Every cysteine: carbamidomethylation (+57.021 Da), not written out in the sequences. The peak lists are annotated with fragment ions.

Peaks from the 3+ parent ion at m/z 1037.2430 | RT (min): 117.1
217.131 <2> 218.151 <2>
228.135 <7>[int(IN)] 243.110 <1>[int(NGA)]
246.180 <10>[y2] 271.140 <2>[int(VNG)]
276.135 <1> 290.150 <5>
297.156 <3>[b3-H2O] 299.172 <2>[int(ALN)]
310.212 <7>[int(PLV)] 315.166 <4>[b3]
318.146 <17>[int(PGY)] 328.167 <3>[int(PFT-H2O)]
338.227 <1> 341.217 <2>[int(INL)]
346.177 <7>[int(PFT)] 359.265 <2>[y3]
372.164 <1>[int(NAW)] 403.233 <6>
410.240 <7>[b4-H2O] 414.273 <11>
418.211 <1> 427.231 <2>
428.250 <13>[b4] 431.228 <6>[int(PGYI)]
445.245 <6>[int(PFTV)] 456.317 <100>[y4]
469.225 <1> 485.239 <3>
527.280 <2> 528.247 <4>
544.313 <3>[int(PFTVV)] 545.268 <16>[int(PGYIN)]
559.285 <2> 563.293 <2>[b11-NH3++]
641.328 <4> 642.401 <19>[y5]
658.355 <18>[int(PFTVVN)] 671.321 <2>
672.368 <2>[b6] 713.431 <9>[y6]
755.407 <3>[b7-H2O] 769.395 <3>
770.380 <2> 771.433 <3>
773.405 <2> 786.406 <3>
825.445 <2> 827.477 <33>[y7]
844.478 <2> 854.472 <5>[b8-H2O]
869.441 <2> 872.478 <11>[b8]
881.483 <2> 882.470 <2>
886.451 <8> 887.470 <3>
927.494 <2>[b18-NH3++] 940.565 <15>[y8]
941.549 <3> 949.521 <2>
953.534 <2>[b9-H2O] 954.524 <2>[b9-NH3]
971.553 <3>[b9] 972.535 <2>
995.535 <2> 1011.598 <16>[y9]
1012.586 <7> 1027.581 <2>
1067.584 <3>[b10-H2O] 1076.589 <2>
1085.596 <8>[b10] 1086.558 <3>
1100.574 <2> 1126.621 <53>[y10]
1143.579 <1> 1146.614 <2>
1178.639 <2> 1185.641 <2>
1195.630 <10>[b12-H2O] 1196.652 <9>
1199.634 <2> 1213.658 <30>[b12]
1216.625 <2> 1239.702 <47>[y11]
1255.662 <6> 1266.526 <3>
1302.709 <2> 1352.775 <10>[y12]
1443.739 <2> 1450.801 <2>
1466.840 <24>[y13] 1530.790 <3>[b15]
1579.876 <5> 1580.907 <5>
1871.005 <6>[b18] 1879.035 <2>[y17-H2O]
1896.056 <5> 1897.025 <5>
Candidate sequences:
1. EGKLPFTVVNGAPGYINLLDALNAWPLVK (0.99)
Precursor mass error: +1.9 ppm | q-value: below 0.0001 | Observed mass: 3108.707 Da | Residues the ladder does not order: E1-K3, P5-F6, T7-V8, G11-A12, P13-Y15, V28-K29

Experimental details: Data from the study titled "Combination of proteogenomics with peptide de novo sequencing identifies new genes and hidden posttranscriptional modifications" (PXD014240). Source organism: Sordaria macrospora. Sample details: strain: R19027 (wild type); genotype: wild type; genome: PRJNA391581; material: mycelium; time: 7 days; medium: BMM liquid medium; method: trypsin digestion, pH 8. Digestion: trypsin.